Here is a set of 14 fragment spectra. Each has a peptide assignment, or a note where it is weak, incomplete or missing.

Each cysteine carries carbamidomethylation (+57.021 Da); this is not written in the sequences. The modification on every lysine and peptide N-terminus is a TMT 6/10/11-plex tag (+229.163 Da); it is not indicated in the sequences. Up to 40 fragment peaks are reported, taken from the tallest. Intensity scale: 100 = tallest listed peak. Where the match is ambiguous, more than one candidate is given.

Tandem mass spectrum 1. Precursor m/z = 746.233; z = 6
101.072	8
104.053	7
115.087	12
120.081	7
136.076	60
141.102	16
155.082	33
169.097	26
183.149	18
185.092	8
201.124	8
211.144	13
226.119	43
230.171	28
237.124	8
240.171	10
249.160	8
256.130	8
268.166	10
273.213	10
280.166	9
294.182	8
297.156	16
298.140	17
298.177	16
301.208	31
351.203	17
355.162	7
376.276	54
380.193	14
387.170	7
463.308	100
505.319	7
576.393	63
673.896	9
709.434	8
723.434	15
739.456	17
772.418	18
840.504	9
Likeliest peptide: no peptide assigned

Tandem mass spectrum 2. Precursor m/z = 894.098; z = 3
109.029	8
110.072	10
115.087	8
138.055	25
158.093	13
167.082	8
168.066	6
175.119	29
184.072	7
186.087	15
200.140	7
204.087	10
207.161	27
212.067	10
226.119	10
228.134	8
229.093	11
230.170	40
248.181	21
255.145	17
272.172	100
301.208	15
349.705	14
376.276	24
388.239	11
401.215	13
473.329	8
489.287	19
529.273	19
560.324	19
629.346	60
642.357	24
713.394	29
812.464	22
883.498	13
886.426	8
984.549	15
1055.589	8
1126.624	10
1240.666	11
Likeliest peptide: unknown

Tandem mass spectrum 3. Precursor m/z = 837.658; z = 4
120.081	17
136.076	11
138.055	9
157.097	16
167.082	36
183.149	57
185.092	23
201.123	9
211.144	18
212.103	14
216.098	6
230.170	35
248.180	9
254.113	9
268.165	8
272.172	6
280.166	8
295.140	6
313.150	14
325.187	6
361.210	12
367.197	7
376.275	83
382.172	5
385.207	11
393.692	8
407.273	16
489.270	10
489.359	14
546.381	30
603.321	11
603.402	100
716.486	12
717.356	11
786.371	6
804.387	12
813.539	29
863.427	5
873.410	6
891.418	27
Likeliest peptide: none found

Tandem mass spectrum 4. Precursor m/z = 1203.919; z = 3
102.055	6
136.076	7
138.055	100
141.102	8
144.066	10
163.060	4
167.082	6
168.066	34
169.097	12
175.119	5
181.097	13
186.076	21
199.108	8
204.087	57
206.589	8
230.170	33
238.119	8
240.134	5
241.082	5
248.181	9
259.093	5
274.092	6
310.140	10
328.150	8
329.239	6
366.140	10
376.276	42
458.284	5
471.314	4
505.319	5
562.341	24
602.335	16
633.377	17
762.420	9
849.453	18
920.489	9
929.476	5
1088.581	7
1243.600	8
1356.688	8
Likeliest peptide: no peptide assigned

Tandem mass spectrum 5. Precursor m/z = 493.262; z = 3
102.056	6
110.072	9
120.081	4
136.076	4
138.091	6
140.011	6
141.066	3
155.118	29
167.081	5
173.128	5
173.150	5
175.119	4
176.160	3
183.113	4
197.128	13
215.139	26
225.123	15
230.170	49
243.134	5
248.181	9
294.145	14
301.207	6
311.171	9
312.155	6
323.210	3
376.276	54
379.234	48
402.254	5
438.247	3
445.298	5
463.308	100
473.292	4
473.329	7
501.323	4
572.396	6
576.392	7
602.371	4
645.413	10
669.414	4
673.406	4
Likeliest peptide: QTEFS[Phospho]LSK, high, 95%
Annotation:
376.28: y1
463.31: y2
576.39: y3
445.30: y2-H2O
645.41: y4-H3PO4
323.21: y4-H3PO4²⁺
102.06: immonium E
120.08: immonium F
230.17: whole tag

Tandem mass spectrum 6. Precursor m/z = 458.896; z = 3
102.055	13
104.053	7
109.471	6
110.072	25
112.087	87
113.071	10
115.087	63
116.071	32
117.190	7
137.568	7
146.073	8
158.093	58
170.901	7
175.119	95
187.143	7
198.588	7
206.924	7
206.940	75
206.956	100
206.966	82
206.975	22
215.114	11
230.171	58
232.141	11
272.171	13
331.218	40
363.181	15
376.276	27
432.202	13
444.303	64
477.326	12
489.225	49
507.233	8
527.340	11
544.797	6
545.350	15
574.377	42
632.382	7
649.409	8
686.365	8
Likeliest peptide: CS[Phospho]VSSTLRR, very low, 30% / CSVS[Phospho]STLRR, very low, 30% / CSVSS[Phospho]TLRR, very low, 20% / CSVSST[Phospho]LRR, very low, 5% / TLTS[Phospho]RGSMGR, very low, 5%
Annotation (first sequence):
175.12: y1
331.22: y2
444.30: y3
545.35: y4
632.38: y5
158.09: y1-NH3
527.34: y4-H2O
112.09: immonium R-NH3
230.17: whole tag

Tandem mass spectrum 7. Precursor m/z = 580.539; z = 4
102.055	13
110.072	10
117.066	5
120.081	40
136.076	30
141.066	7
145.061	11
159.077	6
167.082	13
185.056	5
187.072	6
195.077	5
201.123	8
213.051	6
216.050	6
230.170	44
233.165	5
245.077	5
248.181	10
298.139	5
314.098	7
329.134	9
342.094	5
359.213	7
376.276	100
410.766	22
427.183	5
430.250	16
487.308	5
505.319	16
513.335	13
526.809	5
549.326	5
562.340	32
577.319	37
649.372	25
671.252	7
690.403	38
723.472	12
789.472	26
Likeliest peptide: EAFLVLS[Phospho]DEEDISGEK, high, 95%
Annotation:
376.28: y1
505.32: y2
562.34: y3
649.37: y4
359.21: b1
430.25: b2
577.32: b3
690.40: b4
789.47: b5
487.31: y2-H2O
549.33: a3
117.07: internal-SG-CO
145.06: internal-SG
159.08: internal-GE-CO
187.07: internal-GE
201.12: internal-IS
245.08: internal-DE
102.06: immonium E
120.08: immonium F
230.17: whole tag

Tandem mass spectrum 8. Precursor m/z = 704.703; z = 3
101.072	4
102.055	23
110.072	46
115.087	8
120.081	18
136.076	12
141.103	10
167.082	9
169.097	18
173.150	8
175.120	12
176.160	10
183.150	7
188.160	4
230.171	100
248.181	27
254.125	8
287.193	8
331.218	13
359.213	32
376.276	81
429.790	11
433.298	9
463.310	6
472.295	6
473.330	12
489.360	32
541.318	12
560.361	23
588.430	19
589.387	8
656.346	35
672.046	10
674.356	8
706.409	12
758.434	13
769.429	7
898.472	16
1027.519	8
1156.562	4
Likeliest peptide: ELS[Phospho]DLEEENRVLK, very high, 99%
Annotation:
376.28: y1
489.36: y2
588.43: y3
429.79: y5²⁺
359.21: b1
472.30: b2
541.32: b3-H3PO4
656.35: b4-H3PO4
769.43: b5-H3PO4
898.47: b6-H3PO4
1027.52: b7-H3PO4
1156.56: b8-H3PO4
331.22: a1
672.05: parent-H3PO4³⁺
102.06: immonium E
230.17: whole tag

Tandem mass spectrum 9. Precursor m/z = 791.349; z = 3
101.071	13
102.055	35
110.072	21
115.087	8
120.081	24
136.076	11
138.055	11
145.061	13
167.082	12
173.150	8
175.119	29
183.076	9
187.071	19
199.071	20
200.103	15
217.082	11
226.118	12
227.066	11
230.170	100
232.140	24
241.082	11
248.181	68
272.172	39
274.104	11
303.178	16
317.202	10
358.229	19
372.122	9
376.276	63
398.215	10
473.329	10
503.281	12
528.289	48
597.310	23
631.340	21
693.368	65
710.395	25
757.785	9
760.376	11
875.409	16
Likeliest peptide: no confident match

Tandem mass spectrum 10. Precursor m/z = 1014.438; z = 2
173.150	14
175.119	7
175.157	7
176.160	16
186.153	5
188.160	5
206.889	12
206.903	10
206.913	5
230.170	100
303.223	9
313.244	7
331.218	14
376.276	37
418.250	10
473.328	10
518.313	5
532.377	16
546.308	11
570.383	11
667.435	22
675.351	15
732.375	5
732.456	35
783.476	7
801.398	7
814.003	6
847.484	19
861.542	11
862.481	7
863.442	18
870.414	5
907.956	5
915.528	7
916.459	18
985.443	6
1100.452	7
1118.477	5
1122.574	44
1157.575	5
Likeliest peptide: TSQEGS[Phospho]S[Phospho]DDAERK, very high, 99%
Annotation:
376.28: y1
532.38: y2
732.46: y4
847.48: y5
331.22: b1
418.25: b2
546.31: b3
675.35: b4
732.38: b5
801.40: b6-H3PO4
303.22: a1
518.31: a3
230.17: whole tag

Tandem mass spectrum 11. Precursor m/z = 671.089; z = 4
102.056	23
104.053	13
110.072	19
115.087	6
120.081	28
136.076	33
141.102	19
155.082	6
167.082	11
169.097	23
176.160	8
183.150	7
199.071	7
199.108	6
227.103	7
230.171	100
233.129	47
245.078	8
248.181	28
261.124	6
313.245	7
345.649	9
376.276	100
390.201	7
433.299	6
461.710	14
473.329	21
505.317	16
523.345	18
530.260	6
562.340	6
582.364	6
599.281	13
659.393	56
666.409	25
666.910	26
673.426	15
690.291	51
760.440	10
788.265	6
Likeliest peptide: CAS[Phospho]CPYLGMPAFKPGEK isolated at M+1, very high, 99%
Annotation:
376.28: y1
505.32: y2
562.34: y3
659.39: y4
582.36: y6²⁺
666.41: y8²⁺
760.44: y10²⁺
390.20: b1
788.27: b4
530.26: b3-H3PO4
690.29: b4-H3PO4
141.10: internal-PA-CO
155.08: internal-PG
169.10: internal-PA
233.13: internal-PY-CO
261.12: internal-PY
673.43: internal-PAFK
102.06: immonium E
104.05: immonium M
120.08: immonium F
136.08: immonium Y
230.17: whole tag
666.91: y8²⁺ M+1

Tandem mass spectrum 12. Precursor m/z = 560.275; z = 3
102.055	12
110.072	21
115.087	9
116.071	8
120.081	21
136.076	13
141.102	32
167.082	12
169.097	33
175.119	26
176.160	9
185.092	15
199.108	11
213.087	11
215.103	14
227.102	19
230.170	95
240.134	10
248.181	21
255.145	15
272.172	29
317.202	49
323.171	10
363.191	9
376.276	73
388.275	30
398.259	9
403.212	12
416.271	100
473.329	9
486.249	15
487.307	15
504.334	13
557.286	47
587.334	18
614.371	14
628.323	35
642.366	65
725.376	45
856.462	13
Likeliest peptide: unassigned

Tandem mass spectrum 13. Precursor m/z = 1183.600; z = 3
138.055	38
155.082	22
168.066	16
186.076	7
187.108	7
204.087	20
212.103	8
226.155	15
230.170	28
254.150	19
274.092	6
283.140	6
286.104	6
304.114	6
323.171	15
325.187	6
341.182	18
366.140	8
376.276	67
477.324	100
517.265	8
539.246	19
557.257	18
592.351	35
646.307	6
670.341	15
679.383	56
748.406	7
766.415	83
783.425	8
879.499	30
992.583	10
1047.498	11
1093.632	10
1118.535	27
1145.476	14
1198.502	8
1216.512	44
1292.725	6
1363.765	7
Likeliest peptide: unidentified

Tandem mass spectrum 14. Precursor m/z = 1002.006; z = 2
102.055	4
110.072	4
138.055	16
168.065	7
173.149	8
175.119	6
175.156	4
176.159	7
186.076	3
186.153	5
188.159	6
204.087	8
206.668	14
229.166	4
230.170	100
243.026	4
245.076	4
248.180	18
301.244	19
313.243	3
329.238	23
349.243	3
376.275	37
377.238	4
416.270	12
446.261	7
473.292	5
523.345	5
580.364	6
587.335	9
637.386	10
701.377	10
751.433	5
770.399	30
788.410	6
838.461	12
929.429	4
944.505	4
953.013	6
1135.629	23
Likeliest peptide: VSGNNS[Phospho]PSLSNGGFK, high, 95%
Annotation:
376.28: y1
523.35: y2
580.36: y3
637.39: y4
751.43: y5
838.46: y6
1135.63: y9
329.24: b1
416.27: b2
473.29: b3
587.34: b4
701.38: b5
770.40: b6-H3PO4
301.24: a1
953.01: parent-H3PO4²⁺
230.17: whole tag

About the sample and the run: The sample derives from Homo sapiens. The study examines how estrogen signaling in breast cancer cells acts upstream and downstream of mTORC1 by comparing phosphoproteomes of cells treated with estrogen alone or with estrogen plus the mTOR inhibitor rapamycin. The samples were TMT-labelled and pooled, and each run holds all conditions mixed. The peptides were measured on Q Exactive.